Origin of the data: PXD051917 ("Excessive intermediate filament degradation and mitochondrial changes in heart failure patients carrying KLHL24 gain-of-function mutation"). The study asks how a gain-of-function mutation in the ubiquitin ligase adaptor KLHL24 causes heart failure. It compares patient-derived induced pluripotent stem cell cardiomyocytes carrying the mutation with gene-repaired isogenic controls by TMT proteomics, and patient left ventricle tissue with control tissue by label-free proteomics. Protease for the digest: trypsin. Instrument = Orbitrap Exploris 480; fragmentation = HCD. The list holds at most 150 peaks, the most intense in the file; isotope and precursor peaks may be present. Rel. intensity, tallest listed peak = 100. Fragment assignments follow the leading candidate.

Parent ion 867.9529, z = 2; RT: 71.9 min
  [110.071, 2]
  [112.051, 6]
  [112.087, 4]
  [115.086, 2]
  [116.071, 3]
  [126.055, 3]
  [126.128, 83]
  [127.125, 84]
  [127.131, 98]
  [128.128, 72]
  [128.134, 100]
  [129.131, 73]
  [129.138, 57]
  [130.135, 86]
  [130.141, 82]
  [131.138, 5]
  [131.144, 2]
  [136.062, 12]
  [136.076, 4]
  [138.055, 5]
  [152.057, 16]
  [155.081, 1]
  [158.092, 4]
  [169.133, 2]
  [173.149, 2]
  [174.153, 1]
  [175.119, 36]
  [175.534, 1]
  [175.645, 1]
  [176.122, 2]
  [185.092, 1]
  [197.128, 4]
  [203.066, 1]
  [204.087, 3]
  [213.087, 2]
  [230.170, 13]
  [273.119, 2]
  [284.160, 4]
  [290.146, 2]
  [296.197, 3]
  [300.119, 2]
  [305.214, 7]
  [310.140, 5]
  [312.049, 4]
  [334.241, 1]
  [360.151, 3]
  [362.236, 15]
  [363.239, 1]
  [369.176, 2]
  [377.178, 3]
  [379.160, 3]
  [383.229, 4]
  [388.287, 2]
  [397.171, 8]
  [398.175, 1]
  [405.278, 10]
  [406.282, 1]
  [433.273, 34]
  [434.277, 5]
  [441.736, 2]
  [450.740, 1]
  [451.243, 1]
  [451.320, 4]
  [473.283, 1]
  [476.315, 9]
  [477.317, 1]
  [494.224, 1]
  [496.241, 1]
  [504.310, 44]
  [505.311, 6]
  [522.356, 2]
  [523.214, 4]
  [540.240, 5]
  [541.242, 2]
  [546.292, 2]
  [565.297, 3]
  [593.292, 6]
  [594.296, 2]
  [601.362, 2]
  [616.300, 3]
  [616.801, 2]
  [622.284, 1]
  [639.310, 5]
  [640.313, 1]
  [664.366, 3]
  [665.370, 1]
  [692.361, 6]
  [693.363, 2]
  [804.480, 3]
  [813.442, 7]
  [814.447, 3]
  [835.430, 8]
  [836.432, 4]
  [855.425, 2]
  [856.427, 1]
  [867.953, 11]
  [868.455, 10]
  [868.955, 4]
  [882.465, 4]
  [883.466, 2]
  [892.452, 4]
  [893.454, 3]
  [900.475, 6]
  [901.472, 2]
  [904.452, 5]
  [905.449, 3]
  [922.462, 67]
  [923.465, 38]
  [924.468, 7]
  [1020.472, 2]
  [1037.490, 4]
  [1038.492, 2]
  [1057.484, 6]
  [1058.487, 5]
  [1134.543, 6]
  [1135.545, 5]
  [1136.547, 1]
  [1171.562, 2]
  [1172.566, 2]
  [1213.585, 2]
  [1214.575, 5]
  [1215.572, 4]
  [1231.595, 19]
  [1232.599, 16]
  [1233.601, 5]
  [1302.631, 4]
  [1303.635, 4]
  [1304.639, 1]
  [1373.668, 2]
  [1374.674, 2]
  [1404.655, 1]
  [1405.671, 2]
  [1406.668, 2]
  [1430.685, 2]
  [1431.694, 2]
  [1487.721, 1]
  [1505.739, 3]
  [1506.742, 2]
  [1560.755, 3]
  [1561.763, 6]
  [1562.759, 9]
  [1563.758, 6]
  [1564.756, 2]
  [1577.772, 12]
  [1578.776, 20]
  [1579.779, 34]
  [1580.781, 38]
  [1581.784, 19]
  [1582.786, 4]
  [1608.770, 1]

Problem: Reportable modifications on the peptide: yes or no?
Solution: Yes, the peptide carries a TMTpro tag on the N-terminus.

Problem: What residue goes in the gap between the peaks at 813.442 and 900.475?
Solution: That is a gap of 87.033, so it matches serine (S) (residue mass 87.032).

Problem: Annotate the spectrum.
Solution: y1 175.12, y2 290.15, y3 377.18, y4 540.24, y5 639.31, y7 835.43, y8 922.46, y9 1037.49, y10 1134.54, y11 1231.60, y11^2 616.30, y12 1302.63, y13 1373.67, b1 362.24, b2 433.27, b3 504.31, b4 601.36, b6 813.44, b7 900.48, y1-NH3 158.09, y2-NH3 273.12, y3-NH3 360.15, y4-NH3 523.21, y5-NH3 622.28, y8-H2O 904.45, y11-H2O 1213.59, y11-NH3 1214.58, b7-H2O 882.47, a1 334.24, a2 405.28, a3 476.32, parent^2 867.95, internal PV-CO 169.13, internal SP 185.09, internal PV 197.13, internal DS 203.07, internal PD 213.09, internal SPV 284.16, internal PVV 296.20, internal PDS 300.12, internal PPD 310.14, internal SPVV 383.23, internal PPDS 397.17, internal PPDSP 494.22, internal PDSPV 496.24, internal PVVYS 546.29, internal PPDSPV 593.29, imm R-NH3 112.09, imm Y 136.08, cleaved tag 305.21, reporter 126.13, reporter 127.13, reporter 127.13, reporter 128.13, reporter 128.13, reporter 129.13, reporter 129.14, reporter 130.14, reporter 130.14, reporter 131.14, reporter 131.14, y1 isotope 176.12, b1 isotope 363.24, internal PPDS isotope 398.18, a2 isotope 406.28, b2 isotope 434.28, a3 isotope 477.32, b3 isotope 505.31, y4 isotope 541.24, internal PPDSPV isotope 594.30, y11^2 isotope 616.80, y5 isotope 640.31, b6 isotope 814.45, y7 isotope 836.43, parent^2 isotope 868.46, parent^2 2nd isotope 868.96, b7-H2O isotope 883.47, b7 isotope 901.47, y8-H2O isotope 905.45, y8 isotope 923.47, y8 2nd isotope 924.47, y9 isotope 1038.49, y10 isotope 1135.55, y10 2nd isotope 1136.55, y11-NH3 isotope 1215.57, y11 isotope 1232.60, y11 2nd isotope 1233.60, y12 isotope 1303.64, y12 2nd isotope 1304.64, y13 isotope 1374.67

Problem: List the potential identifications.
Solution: {"[TMTpro]-GAAPPDSPVVYSDR": "confident"}